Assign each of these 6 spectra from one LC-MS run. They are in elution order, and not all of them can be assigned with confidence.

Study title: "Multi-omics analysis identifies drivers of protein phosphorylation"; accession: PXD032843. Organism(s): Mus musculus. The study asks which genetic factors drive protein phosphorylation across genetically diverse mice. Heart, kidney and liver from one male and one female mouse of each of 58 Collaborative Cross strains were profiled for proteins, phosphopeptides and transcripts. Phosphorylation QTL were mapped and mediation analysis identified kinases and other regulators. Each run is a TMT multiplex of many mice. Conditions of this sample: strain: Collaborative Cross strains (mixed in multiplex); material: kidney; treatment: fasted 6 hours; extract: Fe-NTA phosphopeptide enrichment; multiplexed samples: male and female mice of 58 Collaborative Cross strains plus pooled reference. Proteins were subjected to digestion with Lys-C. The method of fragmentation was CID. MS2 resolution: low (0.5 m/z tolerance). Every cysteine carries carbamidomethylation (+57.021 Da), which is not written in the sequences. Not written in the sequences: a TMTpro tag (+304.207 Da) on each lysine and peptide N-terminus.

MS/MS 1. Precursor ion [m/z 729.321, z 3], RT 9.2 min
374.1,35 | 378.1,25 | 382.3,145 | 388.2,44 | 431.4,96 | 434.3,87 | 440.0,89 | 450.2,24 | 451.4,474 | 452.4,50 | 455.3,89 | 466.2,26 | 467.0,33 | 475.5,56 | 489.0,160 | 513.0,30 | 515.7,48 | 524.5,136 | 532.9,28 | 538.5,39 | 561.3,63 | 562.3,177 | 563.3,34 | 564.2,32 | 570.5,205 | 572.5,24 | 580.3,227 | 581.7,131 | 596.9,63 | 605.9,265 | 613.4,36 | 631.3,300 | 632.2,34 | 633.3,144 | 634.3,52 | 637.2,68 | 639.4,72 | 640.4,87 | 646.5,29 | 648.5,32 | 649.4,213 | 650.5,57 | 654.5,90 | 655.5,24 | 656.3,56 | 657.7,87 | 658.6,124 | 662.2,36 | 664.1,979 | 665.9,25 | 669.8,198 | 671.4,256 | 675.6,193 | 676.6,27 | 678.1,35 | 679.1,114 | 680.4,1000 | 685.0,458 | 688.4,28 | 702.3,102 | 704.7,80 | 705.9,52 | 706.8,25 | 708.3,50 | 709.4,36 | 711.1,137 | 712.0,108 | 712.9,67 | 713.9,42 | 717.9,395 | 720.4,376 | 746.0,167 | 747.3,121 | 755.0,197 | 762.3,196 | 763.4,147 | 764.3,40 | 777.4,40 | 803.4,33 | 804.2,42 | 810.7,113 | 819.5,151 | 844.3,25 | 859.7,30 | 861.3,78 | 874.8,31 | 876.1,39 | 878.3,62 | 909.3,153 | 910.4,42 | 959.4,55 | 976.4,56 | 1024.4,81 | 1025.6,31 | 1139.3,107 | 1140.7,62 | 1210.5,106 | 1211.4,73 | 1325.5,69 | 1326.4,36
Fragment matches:
y1+: 451.4
y2+: 580.3
y3+: 747.3
y4+: 861.3
y4++: 431.4
y5+: 976.4
y6++: 524.5
y7++: 581.7
y8++: 639.4
y10++: 777.4
b2+: 562.3
b3+: 633.3
b4+: 762.3
b5+: 909.3
b5++: 455.3
b6+: 1024.4
b7+: 1139.3
b7++: 570.5
b8+: 1210.5
b8++: 605.9
b9+: 1325.5
b10++: 720.4
y3-H3PO4+: 649.4
y4-NH3+: 844.3
y4-H3PO4++: 382.3
y5-H3PO4+: 878.3
y5-NH3+: 959.4
y7-H3PO4++: 532.9
y9-H3PO4++: 664.1
b11-H3PO4++: 755.0
b12-H3PO4++: 819.5
b1+ or y1-NH3+: 434.3
y1+ isotope: 452.4
b3+ isotope: 634.3
y3-H3PO4+ isotope: 650.5
b5+ isotope: 910.4
b8+ isotope: 1211.4
b9+ isotope: 1326.4
Plausible peptides: {"EQAEM(ox)DDADNS(ph)EK": "secure"}
PTMs: oxidation on M5 and phosphorylation on S11 | Calculated mass: 2184.9379 Da | Termini: one end was not made by the enzyme | Order not shown by the fragments: E1-Q2

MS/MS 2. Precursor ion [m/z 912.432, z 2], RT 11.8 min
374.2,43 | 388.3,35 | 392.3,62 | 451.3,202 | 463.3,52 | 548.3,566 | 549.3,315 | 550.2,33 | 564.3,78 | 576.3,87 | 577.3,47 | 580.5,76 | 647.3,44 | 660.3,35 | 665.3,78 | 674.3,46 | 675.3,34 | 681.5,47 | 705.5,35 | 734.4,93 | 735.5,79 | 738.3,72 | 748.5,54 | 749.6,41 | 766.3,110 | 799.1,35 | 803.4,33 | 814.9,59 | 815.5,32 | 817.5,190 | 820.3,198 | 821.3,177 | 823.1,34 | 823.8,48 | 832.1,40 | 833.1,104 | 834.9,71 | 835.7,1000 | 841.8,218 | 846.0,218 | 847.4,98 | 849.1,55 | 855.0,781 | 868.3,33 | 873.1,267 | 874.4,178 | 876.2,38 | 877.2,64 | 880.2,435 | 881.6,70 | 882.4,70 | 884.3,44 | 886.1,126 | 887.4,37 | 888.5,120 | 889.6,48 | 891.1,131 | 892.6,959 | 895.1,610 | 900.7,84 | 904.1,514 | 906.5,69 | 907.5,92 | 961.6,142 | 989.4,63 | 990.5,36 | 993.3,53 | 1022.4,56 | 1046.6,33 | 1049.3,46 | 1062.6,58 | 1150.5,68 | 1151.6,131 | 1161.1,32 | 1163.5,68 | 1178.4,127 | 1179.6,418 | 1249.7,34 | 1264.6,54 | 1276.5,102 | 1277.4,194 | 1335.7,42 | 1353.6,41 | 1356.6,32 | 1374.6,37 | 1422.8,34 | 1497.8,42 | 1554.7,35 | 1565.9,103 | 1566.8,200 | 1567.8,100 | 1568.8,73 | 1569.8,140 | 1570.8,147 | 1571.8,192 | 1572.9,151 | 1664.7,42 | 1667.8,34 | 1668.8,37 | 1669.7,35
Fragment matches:
y1+: 451.3
y2+: 548.3
y4+: 734.4
y5+: 835.7
y6+: 906.5
y8+: 1150.5
b1+: 392.3
b3+: 674.3
b4+: 803.4
b6+: 989.4
b9+: 1276.5
y5-H2O+: 817.5
y6-H2O+: 888.5
b3-H3PO4+: 576.3
b4-H3PO4+: 705.5
b5-H3PO4+: 820.3
b8-H3PO4+: 1049.3
b9-H3PO4+: 1178.4
b6+ isotope: 990.5
Plausible peptides: {"SS(ph)DEDATGEPK": "favoured", "S(ph)SDEDATGEPK": "outside chance"}
From protein: DNA-directed RNA polymerase III subunit RPC3 (Polr3c, Q9D483)

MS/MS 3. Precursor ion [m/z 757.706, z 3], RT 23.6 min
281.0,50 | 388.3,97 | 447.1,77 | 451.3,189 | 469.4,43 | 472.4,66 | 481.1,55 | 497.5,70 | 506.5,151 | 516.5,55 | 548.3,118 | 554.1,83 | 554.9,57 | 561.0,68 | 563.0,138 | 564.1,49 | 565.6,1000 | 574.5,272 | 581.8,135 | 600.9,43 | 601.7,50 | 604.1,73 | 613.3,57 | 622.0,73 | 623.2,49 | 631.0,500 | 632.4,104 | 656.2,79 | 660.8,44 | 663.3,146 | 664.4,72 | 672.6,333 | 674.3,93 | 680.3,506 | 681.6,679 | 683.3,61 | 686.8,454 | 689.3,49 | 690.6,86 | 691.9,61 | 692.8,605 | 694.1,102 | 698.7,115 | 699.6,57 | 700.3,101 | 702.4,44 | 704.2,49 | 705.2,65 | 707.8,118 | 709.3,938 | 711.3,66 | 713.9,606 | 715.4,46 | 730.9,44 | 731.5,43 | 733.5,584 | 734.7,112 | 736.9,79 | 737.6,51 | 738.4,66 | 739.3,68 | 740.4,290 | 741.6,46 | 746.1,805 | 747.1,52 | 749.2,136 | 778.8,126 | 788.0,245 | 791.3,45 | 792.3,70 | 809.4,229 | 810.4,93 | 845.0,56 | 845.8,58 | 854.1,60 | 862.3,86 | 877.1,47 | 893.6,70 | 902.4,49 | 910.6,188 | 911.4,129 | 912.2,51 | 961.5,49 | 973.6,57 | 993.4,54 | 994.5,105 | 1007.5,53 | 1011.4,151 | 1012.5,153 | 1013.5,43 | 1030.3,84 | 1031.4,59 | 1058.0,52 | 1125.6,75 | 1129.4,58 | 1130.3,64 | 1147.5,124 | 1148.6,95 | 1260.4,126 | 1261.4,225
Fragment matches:
y1+: 451.3
y2+: 565.6
y3+: 680.3
y4+: 809.4
y5+: 910.6
y6+: 1011.4
y7++: 563.0
b6+: 961.5
b8+: 1147.5
b8++: 574.5
b9+: 1260.4
b9++: 631.0
b10++: 681.6
y2-NH3+: 548.3
y3-NH3+: 663.3
y6-NH3+: 994.5
b4-H3PO4+: 689.3
b9-H3PO4++: 581.8
b10-H3PO4++: 632.4
b10-H2O++: 672.6
b14-H3PO4++: 862.3
y6++ or b2+: 506.5
y3-NH3+ isotope: 664.4
y4+ isotope: 810.4
y5+ isotope: 911.4
b8+ isotope: 1148.6
Plausible peptides: {"SNS(ph)NSSSVITTEDNK": "uncertain", "S(ph)NSNSSSVITTEDNK": "outside chance", "SNSNS(ph)SSVITTEDNK": "outside chance", "SNSNSS(ph)SVITTEDNK": "outside chance"}
From protein: Filamin A-interacting protein 1-like (Filip1l, Q6P6L0)

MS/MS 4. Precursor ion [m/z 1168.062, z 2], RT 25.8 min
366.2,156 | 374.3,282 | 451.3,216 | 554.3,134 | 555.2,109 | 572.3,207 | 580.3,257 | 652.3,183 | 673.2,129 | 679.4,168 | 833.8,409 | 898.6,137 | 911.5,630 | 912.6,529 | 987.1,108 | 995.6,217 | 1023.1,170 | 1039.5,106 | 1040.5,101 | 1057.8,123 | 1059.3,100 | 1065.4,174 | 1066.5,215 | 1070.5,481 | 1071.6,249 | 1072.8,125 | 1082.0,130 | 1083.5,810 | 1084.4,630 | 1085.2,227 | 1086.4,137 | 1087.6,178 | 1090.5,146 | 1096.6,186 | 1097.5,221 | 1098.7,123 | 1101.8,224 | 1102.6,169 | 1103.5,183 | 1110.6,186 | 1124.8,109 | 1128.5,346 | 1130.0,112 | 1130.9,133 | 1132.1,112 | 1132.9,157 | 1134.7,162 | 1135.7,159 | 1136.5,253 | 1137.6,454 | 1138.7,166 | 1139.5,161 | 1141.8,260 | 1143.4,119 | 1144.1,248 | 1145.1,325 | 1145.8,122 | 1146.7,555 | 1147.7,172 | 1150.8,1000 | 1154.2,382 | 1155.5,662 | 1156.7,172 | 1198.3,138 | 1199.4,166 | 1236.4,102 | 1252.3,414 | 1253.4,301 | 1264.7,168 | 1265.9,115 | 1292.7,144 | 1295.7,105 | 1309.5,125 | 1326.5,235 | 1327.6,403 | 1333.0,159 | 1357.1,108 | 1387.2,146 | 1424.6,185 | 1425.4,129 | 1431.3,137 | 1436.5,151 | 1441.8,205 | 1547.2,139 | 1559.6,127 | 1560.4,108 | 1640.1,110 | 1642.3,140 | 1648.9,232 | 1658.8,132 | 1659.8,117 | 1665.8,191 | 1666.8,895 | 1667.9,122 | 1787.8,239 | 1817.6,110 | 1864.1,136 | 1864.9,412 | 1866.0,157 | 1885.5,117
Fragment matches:
y1+: 451.3
y2+: 580.3
y3+: 679.4
y5+: 911.5
y7+: 1083.5
y12+: 1665.8
y12++: 833.8
b7+: 1137.6
b9+: 1309.5
b10+: 1424.6
y7-NH3+: 1066.5
b3-H3PO4+: 572.3
b3-H2O+: 652.3
b7-H3PO4+: 1039.5
b10-H3PO4+ or y9+: 1326.5
y7+ isotope: 1084.4
b7+ isotope: 1138.7
b10+ isotope: 1425.4
Plausible peptides: {"S(ph)PTPQNQDGDTMVEK": "probable"}
PTMs: phosphorylation on S1 | Calculated mass: 2334.1060 Da | From protein: Protein Aster-B (Gramd1b, Q80TI0) | Termini: one end was not made by the enzyme | Order not shown by the fragments: S1-T3, P4-Q7, T11-M12

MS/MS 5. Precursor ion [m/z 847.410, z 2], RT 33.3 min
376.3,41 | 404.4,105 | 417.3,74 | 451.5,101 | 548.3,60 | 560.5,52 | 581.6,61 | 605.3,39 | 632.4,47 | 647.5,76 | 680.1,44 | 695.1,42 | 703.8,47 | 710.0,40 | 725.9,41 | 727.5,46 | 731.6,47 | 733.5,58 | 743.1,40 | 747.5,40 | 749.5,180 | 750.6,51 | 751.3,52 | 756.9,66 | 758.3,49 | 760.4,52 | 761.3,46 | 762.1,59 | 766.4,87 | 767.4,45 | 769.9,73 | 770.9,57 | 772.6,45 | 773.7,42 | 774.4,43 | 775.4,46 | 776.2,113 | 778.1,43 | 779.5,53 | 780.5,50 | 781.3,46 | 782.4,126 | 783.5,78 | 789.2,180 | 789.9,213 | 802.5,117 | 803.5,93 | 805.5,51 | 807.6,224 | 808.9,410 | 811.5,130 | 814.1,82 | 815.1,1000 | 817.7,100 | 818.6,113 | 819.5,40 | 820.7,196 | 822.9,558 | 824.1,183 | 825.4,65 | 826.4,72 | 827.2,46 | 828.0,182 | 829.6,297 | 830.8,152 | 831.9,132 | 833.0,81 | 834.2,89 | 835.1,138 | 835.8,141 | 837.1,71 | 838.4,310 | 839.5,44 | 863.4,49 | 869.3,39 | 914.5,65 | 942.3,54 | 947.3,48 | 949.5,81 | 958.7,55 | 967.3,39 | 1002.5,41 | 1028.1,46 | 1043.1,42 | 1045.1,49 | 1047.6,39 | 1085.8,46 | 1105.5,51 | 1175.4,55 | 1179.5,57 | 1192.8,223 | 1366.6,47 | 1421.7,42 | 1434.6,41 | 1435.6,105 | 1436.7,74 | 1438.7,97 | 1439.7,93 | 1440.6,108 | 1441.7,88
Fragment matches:
y3+: 417.3
b1+: 404.4
b3+: 605.3
b4+: 733.5
y6-H3PO4+: 776.2
y7-H3PO4+: 863.4
y9-H3PO4+: 1105.5
b5-H2O+: 802.5
b6-H2O+: 949.5
b8-H3PO4+: 1179.5
b10-H3PO4+: 1421.7
a1+: 376.3
parent-H2O++: 838.4
Plausible peptides: {"VSNQSFT(ph)EIER": "favoured", "VSNQS(ph)FTEIER": "outside chance"}
From protein: ADP-ribosylation factor GTPase-activating protein 2 (Arfgap2, Q99K28)

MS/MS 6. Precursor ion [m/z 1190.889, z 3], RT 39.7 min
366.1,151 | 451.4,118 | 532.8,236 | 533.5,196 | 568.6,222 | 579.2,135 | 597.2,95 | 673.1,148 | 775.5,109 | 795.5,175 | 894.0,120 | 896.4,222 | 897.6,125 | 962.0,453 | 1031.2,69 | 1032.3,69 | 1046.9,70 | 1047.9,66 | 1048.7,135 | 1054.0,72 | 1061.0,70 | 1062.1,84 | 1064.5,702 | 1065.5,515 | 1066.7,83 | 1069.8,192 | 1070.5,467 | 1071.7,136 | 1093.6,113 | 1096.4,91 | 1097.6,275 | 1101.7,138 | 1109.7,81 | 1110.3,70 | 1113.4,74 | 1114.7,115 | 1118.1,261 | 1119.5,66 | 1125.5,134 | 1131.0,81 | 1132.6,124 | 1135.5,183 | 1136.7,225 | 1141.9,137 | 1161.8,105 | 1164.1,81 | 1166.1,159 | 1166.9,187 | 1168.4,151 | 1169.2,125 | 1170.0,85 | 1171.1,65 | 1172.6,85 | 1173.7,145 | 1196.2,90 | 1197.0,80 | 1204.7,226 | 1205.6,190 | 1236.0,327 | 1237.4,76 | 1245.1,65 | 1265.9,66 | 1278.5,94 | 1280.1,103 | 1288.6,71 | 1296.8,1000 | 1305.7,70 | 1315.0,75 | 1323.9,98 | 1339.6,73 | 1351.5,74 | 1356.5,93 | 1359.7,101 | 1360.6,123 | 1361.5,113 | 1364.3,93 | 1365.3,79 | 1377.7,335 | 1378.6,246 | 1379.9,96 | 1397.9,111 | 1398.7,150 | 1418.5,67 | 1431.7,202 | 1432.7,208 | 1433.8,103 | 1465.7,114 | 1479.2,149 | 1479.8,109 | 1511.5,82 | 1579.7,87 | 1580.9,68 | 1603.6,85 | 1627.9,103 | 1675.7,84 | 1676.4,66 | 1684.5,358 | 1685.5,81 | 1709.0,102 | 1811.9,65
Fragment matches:
y1+: 451.4
y2+: 579.2
y4+: 795.5
y5+: 896.4
y7+: 1064.5
y7++: 532.8
y8+: 1135.5
y8++: 568.6
y10+: 1431.7
y23++: 1397.9
b5+: 775.5
b10+: 1278.5
b11+: 1377.7
b13+: 1579.7
b18++: 1069.8
y11-H3PO4+: 1432.7
b11-H2O+: 1359.7
b18-H2O++: 1061.0
b21-H3PO4++: 1204.7
b23-H3PO4++: 1288.6
b24-H3PO4++: 1339.6
b11-NH3+ or y22-H2O++: 1360.6
y5+ isotope: 897.6
y7+ isotope: 1065.5
b11+ isotope: 1378.6
b13+ isotope: 1580.9
Plausible peptides: {"ATNLAGETESVSDCADNVS(ph)EAPATSEQK as its M+1 isotope": "uncertain", "ATNLAGETESVS(ph)DCADNVSEAPATSEQK as its M+1 isotope": "uncertain"}
From protein: Lipopolysaccharide-responsive and beige-like anchor protein (Lrba, Q9ESE1)